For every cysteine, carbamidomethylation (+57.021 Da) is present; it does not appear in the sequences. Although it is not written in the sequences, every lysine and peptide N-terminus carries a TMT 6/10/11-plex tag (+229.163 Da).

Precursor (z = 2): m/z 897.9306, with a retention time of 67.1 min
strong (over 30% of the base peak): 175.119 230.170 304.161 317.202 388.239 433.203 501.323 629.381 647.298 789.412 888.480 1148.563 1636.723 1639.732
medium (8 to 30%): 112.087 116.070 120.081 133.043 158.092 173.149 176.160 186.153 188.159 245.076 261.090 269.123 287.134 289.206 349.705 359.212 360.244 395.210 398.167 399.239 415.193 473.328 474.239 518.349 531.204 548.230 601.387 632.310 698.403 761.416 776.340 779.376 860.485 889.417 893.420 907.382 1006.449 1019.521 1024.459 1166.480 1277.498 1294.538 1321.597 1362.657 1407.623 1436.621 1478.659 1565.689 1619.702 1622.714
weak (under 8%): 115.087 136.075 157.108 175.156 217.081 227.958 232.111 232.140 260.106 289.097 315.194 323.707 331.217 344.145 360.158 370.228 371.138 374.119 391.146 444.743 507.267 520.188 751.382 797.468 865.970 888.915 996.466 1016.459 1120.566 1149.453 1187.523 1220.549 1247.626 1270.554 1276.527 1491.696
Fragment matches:
mz,ion
175.119,y1
304.161,y2
433.203,y3
548.230,y4
647.298,y5
776.340,y6
907.382,y7
1006.449,y8
1166.480,y9
1294.538,y10
1407.623,y11
1478.659,y12
317.202,b1
388.239,b2
501.323,b3
629.381,b4
789.412,b5
888.480,b6
1019.521,b7
1148.563,b8
1247.626,b9
1362.657,b10
1491.696,b11
157.108,y1-H2O
158.092,y1-NH3
287.134,y2-NH3
415.193,y3-H2O
531.204,y4-NH3
1149.453,y9-NH3
1276.527,y10-H2O
370.228,b2-H2O
289.206,a1
360.244,a2
473.328,a3
601.387,a4
761.416,a5
860.485,a6
1120.566,a8
889.417,precursor-NH3++
217.081,internal DE-CO
232.111,internal CV-CO
245.076,internal DE
260.106,internal CV
261.090,internal ME
289.097,internal QC
344.145,internal EVD
360.158,internal VME
374.119,internal DEE
391.146,internal CVM
520.188,internal CVME
112.087,R-NH3 immonium
133.043,C(cam) immonium
230.170,whole tag
Potential peptides:
1. SALQCVMEVDEER, near certain
Mods: only the fixed ones | Calculated monoisotopic mass: 1793.8491 Da | Share of listed intensity explained: 69% | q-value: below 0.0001 | Precursor neutral mass: 1793.847 Da | Residues the ladder does not order: none

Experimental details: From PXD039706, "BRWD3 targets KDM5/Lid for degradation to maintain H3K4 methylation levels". Sample from Drosophila melanogaster. Sample details: material: embryos; time: 18-24 h after egg laying; extract: anti-HA immunoprecipitation; mixed conditions: BRWD3-HA IP and Oregon-R control IP, 3 replicates each. The proteins had been digested by trypsin. Note that the data were acquired on Orbitrap Fusion with HCD fragmentation.